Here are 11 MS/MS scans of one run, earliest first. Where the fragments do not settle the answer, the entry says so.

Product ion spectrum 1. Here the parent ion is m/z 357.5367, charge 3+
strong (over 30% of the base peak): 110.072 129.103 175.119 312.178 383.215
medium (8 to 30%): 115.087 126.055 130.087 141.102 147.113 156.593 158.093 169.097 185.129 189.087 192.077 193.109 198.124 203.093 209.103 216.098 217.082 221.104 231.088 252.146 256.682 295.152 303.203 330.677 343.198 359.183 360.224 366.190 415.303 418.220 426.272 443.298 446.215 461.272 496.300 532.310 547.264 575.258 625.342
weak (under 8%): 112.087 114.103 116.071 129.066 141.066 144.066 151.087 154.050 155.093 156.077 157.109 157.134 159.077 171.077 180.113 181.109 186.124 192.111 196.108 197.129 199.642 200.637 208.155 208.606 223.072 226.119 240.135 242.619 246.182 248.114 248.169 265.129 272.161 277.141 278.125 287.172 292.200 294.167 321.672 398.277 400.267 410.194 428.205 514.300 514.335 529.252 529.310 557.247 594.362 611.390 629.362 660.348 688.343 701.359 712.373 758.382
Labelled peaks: 175.119 is y1 +R, 400.267 is y3 +PK, 200.637 is y3^2, 529.310 is y4 +E, 701.359 is y6 +GD, 185.129 is b2 +LA, 157.109 is y1-H2O, 158.093 is y1-NH3, 157.134 is a2, 112.087 is R-NH3 immonium
Peptide call: LAK[+57.0215]GDEPKR, very weak; alternatively LAKGD[+57.0215]EPKR, very weak
Observed mass: 1069.588 Da

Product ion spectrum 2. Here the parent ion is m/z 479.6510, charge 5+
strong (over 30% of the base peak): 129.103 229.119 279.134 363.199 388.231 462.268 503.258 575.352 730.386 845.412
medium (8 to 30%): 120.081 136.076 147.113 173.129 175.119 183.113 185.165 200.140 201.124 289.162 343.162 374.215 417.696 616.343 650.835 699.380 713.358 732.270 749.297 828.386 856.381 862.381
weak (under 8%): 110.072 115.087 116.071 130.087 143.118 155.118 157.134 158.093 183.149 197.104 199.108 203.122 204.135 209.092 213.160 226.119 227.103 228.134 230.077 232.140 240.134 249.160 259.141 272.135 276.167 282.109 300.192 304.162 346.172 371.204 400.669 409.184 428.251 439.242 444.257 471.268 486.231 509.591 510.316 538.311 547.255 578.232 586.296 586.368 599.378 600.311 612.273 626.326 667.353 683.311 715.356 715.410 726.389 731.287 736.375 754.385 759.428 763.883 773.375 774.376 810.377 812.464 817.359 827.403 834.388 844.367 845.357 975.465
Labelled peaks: 175.119 is y1 +R, 374.215 is y3 +QA, 586.296 is y5 +PD, 471.268 is y8^2 +ARK, 600.311 is y10^2 +EE, 650.835 is y11^2 +T, 715.356 is y12^2 +E, 763.883 is y13^2 +P, 509.591 is y13^3, 439.242 is b4, 538.311 is b5 +V, 667.353 is b6 +E, 754.385 is b7 +S, 158.093 is y1-NH3, 462.268 is y8-H2O^2, 197.104 is b2-NH3, 736.375 is b7-H2O, 510.316 is a5, 726.389 is a7
Peptide call: GRPQVESIPETEEARKPDQAR isolated at M+1, strong
Modifications: none; Share of listed intensity explained: 15%; Observed mass: 2393.219 Da (M+1 peak)

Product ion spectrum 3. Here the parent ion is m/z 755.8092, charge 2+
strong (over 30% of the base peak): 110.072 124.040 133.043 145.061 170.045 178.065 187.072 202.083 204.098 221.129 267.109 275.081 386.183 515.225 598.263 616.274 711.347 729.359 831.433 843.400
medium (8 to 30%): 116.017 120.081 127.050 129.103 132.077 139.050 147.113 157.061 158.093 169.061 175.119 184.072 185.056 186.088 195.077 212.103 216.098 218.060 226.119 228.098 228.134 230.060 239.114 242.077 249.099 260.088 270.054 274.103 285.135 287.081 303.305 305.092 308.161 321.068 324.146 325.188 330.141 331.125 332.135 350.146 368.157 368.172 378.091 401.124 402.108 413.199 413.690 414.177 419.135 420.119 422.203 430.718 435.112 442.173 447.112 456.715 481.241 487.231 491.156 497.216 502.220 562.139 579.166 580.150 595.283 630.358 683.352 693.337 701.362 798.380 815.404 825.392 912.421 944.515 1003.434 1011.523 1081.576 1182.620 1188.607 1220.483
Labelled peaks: 204.098 is y2 +NA, 386.183 is b3 +TFH, 515.225 is b4 +E, 616.274 is b5 +T, 729.359 is b6 +L, 843.400 is b7 +N, 422.203 is b7^2, 1003.434 is b8 +C[+57.0215], 502.220 is b8^2, 1220.483 is b10 +C[+57.0215]G, 186.088 is y2-H2O, 187.072 is y2-NH3, 274.103 is y3-NH3, 330.141 is y4-H2O, 331.125 is y4-NH3, 491.156 is y5-NH3, 368.172 is b3-H2O, 497.216 is b4-H2O, 598.263 is b5-H2O, 711.347 is b6-H2O, 825.392 is b7-H2O, 413.199 is b7-H2O^2, 413.690 is b7-NH3^2, 221.129 is a2, 487.231 is a4, 701.362 is a6, 815.404 is a7, 287.081 is internal C[+57.0215]GS-H2O, 305.092 is internal C[+57.0215]GS, 350.146 is internal HET-H2O, 368.157 is internal HET, 378.091 is internal C[+57.0215]C[+57.0215]G, 414.177 is internal FHE, 419.135 is internal C[+57.0215]GSN, 435.112 is internal NC[+57.0215]C[+57.0215], 481.241 is internal HETL, 110.072 is H immonium, 120.081 is F immonium, 133.043 is C(cam) immonium
Peptide call: TFHETLNC[+57.0215]C[+57.0215]GSNA, very strong
Modifications: carbamidomethylation on C8 and carbamidomethylation on C9; Error: +4.1 ppm; Share of listed intensity explained: 53%; Observed mass: 1509.604 Da

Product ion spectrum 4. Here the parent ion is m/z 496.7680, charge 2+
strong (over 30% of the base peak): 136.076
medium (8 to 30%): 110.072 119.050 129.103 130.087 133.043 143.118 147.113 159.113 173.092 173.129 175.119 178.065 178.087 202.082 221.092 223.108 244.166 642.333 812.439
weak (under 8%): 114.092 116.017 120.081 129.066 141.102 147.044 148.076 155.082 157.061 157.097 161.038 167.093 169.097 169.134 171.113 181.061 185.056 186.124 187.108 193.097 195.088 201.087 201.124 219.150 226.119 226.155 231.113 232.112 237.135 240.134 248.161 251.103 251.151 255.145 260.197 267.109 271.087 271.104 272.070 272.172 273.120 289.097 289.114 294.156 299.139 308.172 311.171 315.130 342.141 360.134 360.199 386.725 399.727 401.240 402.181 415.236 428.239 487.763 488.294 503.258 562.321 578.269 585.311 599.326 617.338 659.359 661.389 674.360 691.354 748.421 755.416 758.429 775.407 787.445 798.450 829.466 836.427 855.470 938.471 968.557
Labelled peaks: no ion series assigned
Peptide call: no reliable match
Observed mass: 991.521 Da

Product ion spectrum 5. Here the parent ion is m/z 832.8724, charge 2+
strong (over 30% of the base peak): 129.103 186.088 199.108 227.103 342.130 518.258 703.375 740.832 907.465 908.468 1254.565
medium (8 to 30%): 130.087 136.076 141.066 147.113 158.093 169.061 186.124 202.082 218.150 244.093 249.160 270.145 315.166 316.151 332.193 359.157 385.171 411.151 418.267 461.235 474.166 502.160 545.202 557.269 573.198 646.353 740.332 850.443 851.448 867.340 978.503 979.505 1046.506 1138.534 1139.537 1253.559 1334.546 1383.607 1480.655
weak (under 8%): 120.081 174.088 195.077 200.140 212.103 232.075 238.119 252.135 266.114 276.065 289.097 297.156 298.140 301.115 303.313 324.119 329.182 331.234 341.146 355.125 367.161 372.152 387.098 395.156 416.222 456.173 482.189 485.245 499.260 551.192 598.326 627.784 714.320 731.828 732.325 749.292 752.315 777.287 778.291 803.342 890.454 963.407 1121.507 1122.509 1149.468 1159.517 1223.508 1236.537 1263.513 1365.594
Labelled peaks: 147.113 is y1 +K, 218.150 is y2 +A, 332.193 is y3 +N, 461.235 is y4 +E, 518.258 is y5 +G, 646.353 is y6 +K, 703.375 is y7 +G, 850.443 is y8 +F, 907.465 is y9 +G, 978.503 is y10 +A, 1138.534 is y11 +C[+57.0215], 1253.559 is y12 +D, 740.332 is y14^2 +PE, 186.088 is b2 +AN, 129.103 is y1-H2O, 130.087 is y1-NH3, 200.140 is y2-H2O, 315.166 is y3-NH3, 1121.507 is y11-NH3, 1236.537 is y12-NH3, 169.061 is b2-NH3, 266.114 is b3-NH3, 395.156 is b4-NH3, 158.093 is a2, 289.097 is internal C[+57.0215]AG, 301.115 is internal GEN, 324.119 is internal PED-H2O, 341.146 is internal NPE, 342.130 is internal PED, 372.152 is internal GENA, 456.173 is internal NPED, 502.160 is internal PEDC[+57.0215], 573.198 is internal PEDC[+57.0215]A, 120.081 is F immonium, 851.448 is y8+i, 908.468 is y9+i, 1122.509 is y11-NH3+i
Peptide call: ANPEDC[+57.0215]AGFGKGENAK, very strong
Modifications: carbamidomethylation on C6; Error: +2.5 ppm; Share of listed intensity explained: 51%; Observed mass: 1663.730 Da

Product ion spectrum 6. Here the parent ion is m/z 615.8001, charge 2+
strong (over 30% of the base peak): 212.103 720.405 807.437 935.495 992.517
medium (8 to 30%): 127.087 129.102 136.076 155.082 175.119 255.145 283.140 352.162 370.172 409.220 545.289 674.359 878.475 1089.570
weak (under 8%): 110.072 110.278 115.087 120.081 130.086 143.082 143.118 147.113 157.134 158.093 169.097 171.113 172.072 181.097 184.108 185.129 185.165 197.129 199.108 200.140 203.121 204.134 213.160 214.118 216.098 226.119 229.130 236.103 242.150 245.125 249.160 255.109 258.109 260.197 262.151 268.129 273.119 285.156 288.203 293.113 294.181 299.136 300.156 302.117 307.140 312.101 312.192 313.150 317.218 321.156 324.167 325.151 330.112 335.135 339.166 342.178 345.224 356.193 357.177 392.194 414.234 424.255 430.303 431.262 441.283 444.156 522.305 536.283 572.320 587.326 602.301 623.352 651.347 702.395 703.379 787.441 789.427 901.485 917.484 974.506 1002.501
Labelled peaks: 175.119 is y1 +R, 345.224 is y3 +AV, 587.326 is y5 +NQ, 674.359 is y6 +S, 787.441 is y7 +I, 901.485 is y8 +N, 330.112 is b3 +C[+39.9949]SV, 444.156 is b4 +N, 158.093 is y1-NH3, 312.101 is b3-H2O, 302.117 is a3
Peptide call: C[+39.9949]SVNISNQAVR, weak
Observed mass: 1229.586 Da

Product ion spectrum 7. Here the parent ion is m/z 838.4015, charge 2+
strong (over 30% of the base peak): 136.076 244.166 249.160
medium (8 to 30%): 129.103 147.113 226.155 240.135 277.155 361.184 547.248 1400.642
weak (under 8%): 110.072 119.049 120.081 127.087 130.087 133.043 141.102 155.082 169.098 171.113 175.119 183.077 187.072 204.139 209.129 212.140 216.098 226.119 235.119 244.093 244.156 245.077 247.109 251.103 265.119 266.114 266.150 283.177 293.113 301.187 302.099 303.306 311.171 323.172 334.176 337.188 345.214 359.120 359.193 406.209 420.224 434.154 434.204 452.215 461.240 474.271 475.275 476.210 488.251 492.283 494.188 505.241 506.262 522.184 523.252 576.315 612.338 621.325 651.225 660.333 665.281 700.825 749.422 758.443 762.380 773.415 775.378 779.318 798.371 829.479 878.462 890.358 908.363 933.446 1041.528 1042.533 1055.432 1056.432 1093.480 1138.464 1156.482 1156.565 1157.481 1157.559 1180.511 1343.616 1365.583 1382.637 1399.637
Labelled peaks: 147.113 is y1 +K, 244.166 is y2 +P, 345.214 is y3 +T, 492.283 is y4 +F, 621.325 is y5 +E, 749.422 is y6 +K, 878.462 is y7 +E, 1041.528 is y8 +Y, 1399.637 is y12, 277.155 is b2 +YI, 334.176 is b3 +G, 129.103 is y1-H2O, 130.087 is y1-NH3, 226.155 is y2-H2O, 474.271 is y4-H2O, 249.160 is a2, 171.113 is internal IG, 187.072 is internal GE, 244.093 is internal GGE, 245.077 is internal ED, 265.119 is internal YE-CO, 293.113 is internal YE, 302.099 is internal GED, 359.120 is internal GGED, 506.262 is internal KEFT, 120.081 is F immonium, 136.076 is Y immonium, 1042.533 is y8+i
Peptide call: YIGGEDYEKEFTPK, very strong
Modifications: none; Error: +6.4 ppm; Share of listed intensity explained: 57%; Observed mass: 1674.788 Da

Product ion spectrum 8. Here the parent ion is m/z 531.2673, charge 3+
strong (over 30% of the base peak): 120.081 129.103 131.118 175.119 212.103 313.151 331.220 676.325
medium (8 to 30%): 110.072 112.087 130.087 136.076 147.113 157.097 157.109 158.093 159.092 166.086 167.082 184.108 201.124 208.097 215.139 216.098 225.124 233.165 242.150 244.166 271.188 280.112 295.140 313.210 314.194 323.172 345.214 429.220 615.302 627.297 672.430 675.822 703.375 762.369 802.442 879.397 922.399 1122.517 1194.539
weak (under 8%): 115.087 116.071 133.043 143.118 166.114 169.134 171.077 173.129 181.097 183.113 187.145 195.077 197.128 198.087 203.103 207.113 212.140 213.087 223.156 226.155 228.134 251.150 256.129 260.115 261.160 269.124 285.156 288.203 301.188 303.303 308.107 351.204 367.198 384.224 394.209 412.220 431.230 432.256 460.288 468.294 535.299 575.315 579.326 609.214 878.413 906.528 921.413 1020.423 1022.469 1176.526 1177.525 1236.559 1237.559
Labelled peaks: 175.119 is y1 +R, 331.220 is y2 +R, 166.114 is y2^2, 627.297 is y9^2, 675.822 is y10^2 +P, 242.150 is b2 +IQ, 157.109 is y1-H2O, 158.093 is y1-NH3, 313.210 is y2-H2O, 314.194 is y2-NH3, 429.220 is y3-NH3, 615.302 is y4-NH3, 762.369 is y5-NH3, 921.413 is y6-H2O, 922.399 is y6-NH3, 1122.517 is y8-NH3, 1236.559 is y9-NH3, 225.124 is b2-NH3, 295.140 is internal PNT-H2O, 313.151 is internal PNT, 412.220 is internal PNTV, 609.214 is internal C[+57.0215]FWD, 112.087 is R-NH3 immonium, 120.081 is F immonium, 133.043 is C(cam) immonium, 159.092 is W immonium, 676.325 is y10^2+i, 1237.559 is y9-NH3+i
Peptide call: IQPNTVC[+57.0215]FWDRR, strong
Modifications: carbamidomethylation on C7; Error: +4.7 ppm; Share of listed intensity explained: 41%; Observed mass: 1590.780 Da

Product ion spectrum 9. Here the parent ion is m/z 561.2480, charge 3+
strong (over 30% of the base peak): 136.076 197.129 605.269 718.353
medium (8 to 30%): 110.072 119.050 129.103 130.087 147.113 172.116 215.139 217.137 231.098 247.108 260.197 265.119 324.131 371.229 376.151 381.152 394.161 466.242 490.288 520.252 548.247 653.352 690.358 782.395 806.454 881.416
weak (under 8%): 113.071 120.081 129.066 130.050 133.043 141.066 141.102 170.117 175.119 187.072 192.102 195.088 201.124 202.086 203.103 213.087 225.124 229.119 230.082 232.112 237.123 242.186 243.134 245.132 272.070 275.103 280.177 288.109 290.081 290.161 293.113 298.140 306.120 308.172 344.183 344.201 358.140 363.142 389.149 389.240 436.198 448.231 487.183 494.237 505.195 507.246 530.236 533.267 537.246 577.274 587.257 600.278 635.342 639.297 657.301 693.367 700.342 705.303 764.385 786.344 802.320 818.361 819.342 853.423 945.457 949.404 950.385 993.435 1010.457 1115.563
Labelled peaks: 175.119 is y1 +R, 436.198 is y3 +C[+57.0215]T, 537.246 is y4 +T, 705.303 is y6 +N[-17.0265]A, 819.342 is y7 +N, 950.385 is y8 +M, 245.132 is b2 +MI, 344.201 is b3 +V, 802.320 is y7-NH3, 217.137 is a2, 133.043 is C(cam) immonium
Peptide call: MIVEC[+57.0215]VMNN[-17.0265]ATC[+57.0215]TR, very weak; alternatively MIVEC[+57.0215]VMN[-17.0265]NATC[+57.0215]TR, very weak
Observed mass: 1680.722 Da

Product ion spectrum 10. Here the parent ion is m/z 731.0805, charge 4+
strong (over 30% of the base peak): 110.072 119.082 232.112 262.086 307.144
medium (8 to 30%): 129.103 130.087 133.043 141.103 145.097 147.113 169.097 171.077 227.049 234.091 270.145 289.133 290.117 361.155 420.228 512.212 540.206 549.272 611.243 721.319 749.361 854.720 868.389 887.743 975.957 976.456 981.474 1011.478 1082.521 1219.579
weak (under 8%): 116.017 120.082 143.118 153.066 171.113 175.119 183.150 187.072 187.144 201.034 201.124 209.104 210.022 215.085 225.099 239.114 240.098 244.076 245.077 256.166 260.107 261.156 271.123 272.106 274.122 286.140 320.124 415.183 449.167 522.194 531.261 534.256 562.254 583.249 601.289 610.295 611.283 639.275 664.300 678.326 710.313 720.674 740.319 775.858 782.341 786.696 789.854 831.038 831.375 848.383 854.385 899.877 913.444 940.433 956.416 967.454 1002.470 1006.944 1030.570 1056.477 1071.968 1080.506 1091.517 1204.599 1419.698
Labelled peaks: 147.113 is y1 +K, 307.144 is y2 +C[+57.0215], 420.228 is y3 +L, 549.272 is y4 +E, 664.300 is y5 +D, 721.319 is y6 +G, 868.389 is y7 +F, 981.474 is y8 +L, 1082.521 is y9 +T, 1219.579 is y10 +H, 610.295 is y10^2, 1419.698 is y12 +SL, 975.957 is y16^2, 1011.478 is y17^2 +A, 854.385 is y22^3, 262.086 is b2 +TC[+57.0215], 361.155 is b3 +V, 129.103 is y1-H2O, 130.087 is y1-NH3, 289.133 is y2-H2O, 290.117 is y2-NH3, 531.261 is y4-H2O, 601.289 is y10-H2O^2, 1002.470 is y17-H2O^2, 244.076 is b2-H2O, 234.091 is a2, 143.118 is internal VA-CO, 171.113 is internal VA, 187.072 is internal AD, 201.124 is internal SL, 209.104 is internal HA, 225.099 is internal SH, 232.112 is internal C[+57.0215]V-CO, 239.114 is internal HT, 245.077 is internal DE, 260.107 is internal C[+57.0215]V, 274.122 is internal LC[+57.0215], 286.140 is internal VAD, 320.124 is internal FGD, 415.183 is internal VADE, 449.167 is internal FGDE, 110.072 is H immonium, 120.082 is F immonium, 133.043 is C(cam) immonium, 854.720 is y22^3+i, 976.456 is y16^2+i
Peptide call: TC[+57.0215]VADESHAGC[+57.0215]EK[+57.0215]SLHTLFGDELC[+57.0215]K, moderate; alternatively TC[+57.0215]VADESHAGC[+57.0215]E[+57.0215]KSLHTLFGDELC[+57.0215]K, very weak
Observed mass: 2920.293 Da

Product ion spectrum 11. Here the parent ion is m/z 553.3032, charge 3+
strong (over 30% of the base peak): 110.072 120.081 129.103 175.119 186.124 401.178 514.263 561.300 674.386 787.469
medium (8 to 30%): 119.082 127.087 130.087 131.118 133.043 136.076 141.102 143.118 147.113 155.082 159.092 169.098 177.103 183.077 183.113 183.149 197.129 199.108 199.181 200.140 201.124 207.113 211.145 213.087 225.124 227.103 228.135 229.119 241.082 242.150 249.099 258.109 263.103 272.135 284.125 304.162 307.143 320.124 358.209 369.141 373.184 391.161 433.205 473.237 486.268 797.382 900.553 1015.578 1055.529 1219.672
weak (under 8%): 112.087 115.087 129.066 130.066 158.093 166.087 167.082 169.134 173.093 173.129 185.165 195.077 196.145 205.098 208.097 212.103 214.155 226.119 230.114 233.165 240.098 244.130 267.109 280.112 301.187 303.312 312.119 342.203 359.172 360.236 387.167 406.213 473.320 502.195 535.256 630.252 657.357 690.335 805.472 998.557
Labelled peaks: 147.113 is y1 +K, 360.236 is y3 +RG, 201.124 is b2 +LS, 473.237 is b5 +QSG, 129.103 is y1-H2O, 130.087 is y1-NH3, 186.124 is y2-H2O, 183.113 is b2-H2O, 173.129 is a2, 301.187 is a3, 110.072 is H immonium, 112.087 is R-NH3 immonium
Peptide call: LSQSGHM[+15.9949]LLNLSRGK isolated at M+1, strong; alternatively LSQSGH[+15.9949]MLLNLSRGK isolated at M+1, very weak
Modifications: oxidation on M7; Share of listed intensity explained: 15%; Observed mass: 1656.888 Da (M+1 peak)

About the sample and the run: Derived from Mus musculus. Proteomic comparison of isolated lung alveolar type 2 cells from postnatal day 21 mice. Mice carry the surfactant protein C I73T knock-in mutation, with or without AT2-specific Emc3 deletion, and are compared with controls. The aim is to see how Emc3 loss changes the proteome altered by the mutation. The sample: strain: C57BL/6J; material: isolated lung alveolar type 2 cells; genotype: wild type (WT/CreERT). Digest: trypsin. The fragmentation method was HCD, and the measurements were made on Q Exactive HF.